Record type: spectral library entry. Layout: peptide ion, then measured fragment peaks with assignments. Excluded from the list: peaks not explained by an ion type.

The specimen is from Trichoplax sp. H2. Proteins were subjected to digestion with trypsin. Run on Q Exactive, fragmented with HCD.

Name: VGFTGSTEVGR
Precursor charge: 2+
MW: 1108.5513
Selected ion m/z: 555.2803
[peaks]
[84.045, 0.20] = imm(E-H2O);[102.055, 0.08] = imm(E);[120.081, 1.00] = imm(F);[129.102, 0.25] = a2;[157.097, 0.08] = b2;
[175.119, 0.04] = y1;[232.140, 0.04] = y2;[288.133, 0.04] = GFT-H2O internal;[304.164, 0.03] = b3;[306.145, 0.03] = GFT internal;
[331.209, 0.05] = y3;[460.252, 0.04] = y4;[496.742, 0.02] = y10-H2O^2;[561.297, 0.04] = y5;[648.330, 0.09] = y6;
[705.352, 0.35] = y7;[806.393, 0.24] = y8;[953.466, 0.03] = y9;[1010.488, 0.04] = y10
//
Estimated confidence: very high

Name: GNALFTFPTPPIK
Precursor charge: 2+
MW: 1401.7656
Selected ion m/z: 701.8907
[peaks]
[120.080, 1.00] = imm(F);[129.102, 0.70] = y1-H2O;[147.112, 0.28] = y1;[172.071, 0.31] = b2;[243.107, 0.90] = b3;
[454.302, 0.68] = y4;[652.394, 0.23] = y6;[900.508, 0.24] = y8;[1047.582, 0.30] = y9;[1160.674, 0.15] = y10
//
Estimated confidence: very high

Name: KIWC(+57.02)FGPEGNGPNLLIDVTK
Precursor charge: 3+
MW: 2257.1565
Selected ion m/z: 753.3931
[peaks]
[120.080, 0.95] = imm(F);[129.102, 1.00] = y1-H2O;[130.086, 0.22] = y1-NH3;[147.112, 0.45] = y1;[155.080, 0.14] = GP internal;
[159.090, 0.14] = imm(W);[173.127, 0.17] = VT-CO internal;[199.179, 0.14] = LL-CO internal;[201.122, 0.26] = VT internal;[212.102, 0.19] = PN internal;
[227.101, 0.18] = PE internal;[227.173, 0.06] = LL internal;[229.118, 0.08] = ID internal;[242.186, 0.08] = b2;[248.160, 0.29] = y2;
[269.122, 0.08] = NGP internal;[284.124, 0.05] = GPE internal;[325.183, 0.12] = PNL internal;[342.200, 0.05] = LID internal;[347.115, 0.17] = WC(+57.02) internal;
[347.226, 0.15] = y3;[428.264, 0.06] = b3;[462.256, 0.30] = y4;[506.803, 0.13] = y9^2;[575.336, 0.43] = y5;
[688.420, 0.51] = y6;[735.354, 0.06] = b5;[792.381, 0.19] = b6;[801.497, 0.24] = y7;[915.550, 0.05] = y8;
[1012.590, 0.15] = y9;[1018.469, 0.07] = b8
//
Estimated confidence: very high